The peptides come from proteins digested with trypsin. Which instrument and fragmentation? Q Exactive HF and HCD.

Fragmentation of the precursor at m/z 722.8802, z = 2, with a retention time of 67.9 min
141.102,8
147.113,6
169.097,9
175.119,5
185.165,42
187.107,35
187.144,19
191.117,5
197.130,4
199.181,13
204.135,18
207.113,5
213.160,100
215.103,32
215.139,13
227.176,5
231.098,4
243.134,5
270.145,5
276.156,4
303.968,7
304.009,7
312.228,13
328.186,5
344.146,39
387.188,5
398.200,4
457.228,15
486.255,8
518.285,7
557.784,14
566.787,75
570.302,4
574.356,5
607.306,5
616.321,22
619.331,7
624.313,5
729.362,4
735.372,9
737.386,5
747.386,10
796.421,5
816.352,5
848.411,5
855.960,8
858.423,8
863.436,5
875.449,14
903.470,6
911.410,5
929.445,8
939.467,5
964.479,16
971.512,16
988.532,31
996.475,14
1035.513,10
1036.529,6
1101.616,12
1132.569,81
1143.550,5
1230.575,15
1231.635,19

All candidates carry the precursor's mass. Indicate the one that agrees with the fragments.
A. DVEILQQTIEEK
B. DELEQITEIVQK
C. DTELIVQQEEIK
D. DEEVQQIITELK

A, DVEILQQTIEEK.

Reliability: 99%
Annotation: 147.113 y1, 187.107 a2, 215.103 b2, 276.156 y2, 344.146 b3, 387.188 y3-H2O, 457.228 b4, 486.255 y8-NH3²⁺, 518.285 y4, 619.331 y5, 747.386 y6, 858.423 y7-NH3, 875.449 y7, 971.512 y8-NH3, 988.532 y8, 1101.616 y9
Probable second peptide in the scan: TLSFGSDLNYATR [z=2] - 175.119 y1, 215.139 b2, 624.313 y5, 996.475 y9, 1143.550 y10, 1230.575 y11